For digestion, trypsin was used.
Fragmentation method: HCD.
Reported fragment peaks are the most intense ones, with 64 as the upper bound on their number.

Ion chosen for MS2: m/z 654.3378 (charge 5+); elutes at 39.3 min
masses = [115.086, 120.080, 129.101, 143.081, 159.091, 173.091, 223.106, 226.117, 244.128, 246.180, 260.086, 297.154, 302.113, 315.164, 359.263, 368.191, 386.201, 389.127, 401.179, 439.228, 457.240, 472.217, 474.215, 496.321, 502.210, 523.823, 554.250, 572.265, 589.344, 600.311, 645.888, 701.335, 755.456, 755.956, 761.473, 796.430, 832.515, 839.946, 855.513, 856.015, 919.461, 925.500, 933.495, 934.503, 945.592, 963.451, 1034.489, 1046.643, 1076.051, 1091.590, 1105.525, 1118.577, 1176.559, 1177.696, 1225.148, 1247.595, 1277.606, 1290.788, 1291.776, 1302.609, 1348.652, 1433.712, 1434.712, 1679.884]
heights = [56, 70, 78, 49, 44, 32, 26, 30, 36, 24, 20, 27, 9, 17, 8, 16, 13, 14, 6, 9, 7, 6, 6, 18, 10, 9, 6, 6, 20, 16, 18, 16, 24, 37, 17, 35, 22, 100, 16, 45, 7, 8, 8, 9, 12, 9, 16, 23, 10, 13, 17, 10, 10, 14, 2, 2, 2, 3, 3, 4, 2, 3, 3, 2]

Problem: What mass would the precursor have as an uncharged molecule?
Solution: 3266.653 Da, the result of (m/z minus 1.00728) times 5.

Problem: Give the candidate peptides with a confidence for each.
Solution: {"AATAAADFTAKVWDAVSGDELMTLAHKHIVK": 0.99}

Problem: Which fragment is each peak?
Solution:
ion	m/z
a2	115.086
immonium F	120.080
y1-H2O	129.101
b2	143.081
immonium W	159.091
internal AT	173.091
b3-H2O	226.117
b3	244.128
y2	246.180
internal SGD	260.086
b4-H2O	297.154
internal WD	302.113
b4	315.164
y3	359.263
b5-H2O	368.191
b5	386.201
internal SGDE	389.127
internal VWD	401.179
b6-H2O	439.228
b6	457.240
internal VWDA	472.217
y4	496.321
y9 2+	523.823
b7-H2O	554.250
b7	572.265
y10 2+	589.344
y11 2+	645.888
y6	761.473
y14 2+	796.430
y7	832.515
y15 2+	839.946
y8	945.592
y9	1046.643
b12	1118.577